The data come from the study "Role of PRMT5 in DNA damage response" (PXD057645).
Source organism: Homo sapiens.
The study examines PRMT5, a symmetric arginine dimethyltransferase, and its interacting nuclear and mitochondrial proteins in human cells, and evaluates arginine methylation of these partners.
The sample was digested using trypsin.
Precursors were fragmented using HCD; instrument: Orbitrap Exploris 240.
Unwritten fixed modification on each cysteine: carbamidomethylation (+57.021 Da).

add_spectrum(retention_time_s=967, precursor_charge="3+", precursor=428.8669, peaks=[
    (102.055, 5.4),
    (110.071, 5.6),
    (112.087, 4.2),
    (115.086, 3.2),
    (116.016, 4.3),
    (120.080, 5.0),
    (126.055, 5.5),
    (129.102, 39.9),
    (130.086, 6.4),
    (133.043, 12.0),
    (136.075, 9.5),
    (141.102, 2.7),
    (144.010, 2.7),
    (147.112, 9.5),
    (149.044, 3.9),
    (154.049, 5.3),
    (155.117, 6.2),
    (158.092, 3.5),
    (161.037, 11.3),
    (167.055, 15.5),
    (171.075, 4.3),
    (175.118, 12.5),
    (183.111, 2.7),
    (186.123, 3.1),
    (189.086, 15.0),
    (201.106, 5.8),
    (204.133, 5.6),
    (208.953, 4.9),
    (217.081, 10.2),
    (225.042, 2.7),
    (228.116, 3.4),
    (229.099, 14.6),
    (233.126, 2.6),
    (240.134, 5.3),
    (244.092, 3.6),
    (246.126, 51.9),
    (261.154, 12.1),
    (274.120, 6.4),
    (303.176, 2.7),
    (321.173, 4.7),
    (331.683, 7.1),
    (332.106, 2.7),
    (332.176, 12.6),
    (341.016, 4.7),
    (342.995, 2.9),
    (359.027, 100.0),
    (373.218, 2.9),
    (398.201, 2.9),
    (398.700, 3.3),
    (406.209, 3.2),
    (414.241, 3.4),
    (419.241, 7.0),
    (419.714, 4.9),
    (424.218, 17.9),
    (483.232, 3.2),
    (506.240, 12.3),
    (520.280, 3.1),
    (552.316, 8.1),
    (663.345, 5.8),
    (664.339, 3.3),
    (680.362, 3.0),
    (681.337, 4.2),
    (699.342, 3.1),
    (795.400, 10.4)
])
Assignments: 147.112 y1 +K | 204.133 y2 +G | 261.154 y3 +G | 424.218 y4 +Y | 552.316 y5 +K | 680.362 y6 +Q | 795.400 y7 +D | 398.201 y7++ | 506.240 y9++ +SE | 274.120 b2 +CI | 129.102 y1-H2O | 130.086 y1-NH3 | 186.123 y2-H2O | 406.209 y4-H2O | 663.345 y6-NH3 | 332.176 y6-NH3++ | 133.043 a1 | 246.126 a2 | 332.106 int. SED | 102.055 immonium E | 136.075 immonium Y
Top hit: CISEDQKYGGK
Probability correct: 0.99
Monoisotopic mass: 1283.5816 Da; Error: -2.1 ppm; Share of listed intensity explained: 42%; Bond coverage: 8 of 10; Protein: Cell growth-regulating nucleolar protein (LYAR, Q9NX58); Position in protein: 51-61; Species: Homo sapiens; Precursor neutral mass: 1283.579 Da